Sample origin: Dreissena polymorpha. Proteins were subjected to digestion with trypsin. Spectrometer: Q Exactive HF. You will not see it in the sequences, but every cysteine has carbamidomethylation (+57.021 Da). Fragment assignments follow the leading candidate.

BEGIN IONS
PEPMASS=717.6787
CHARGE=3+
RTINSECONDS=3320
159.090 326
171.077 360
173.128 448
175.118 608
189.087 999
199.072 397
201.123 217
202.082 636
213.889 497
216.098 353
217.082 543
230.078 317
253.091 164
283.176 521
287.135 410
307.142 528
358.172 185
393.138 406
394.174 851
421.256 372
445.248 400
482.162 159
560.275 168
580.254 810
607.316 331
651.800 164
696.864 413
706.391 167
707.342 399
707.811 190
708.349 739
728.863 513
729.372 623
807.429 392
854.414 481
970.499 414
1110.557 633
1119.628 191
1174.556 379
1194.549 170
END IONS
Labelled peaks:
  175.118 y1
  283.176 int. PGK
  287.135 b3
  358.172 b4
  421.256 y3
  607.316 y5
  696.864 y13-CH4SO++
  706.391 y6
  728.863 y13++
  807.429 y7
  970.499 y8
  1110.557 y10-CH4SO
  1174.556 y10
Interpretation: ASQAYSSPGKGM[+15.9949]YTVADFVR, probability 99%
Mods: oxidation on M12 | Formula: C94H143N25O31S | Monoisotopic mass: 2150.0103 Da | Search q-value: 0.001 | Measured neutral mass: 2150.014 Da | Residues whose order the peaks leave open: A1-Q3, Y5-S7, P8-K10, G11-M12, A16-D17, F18-V19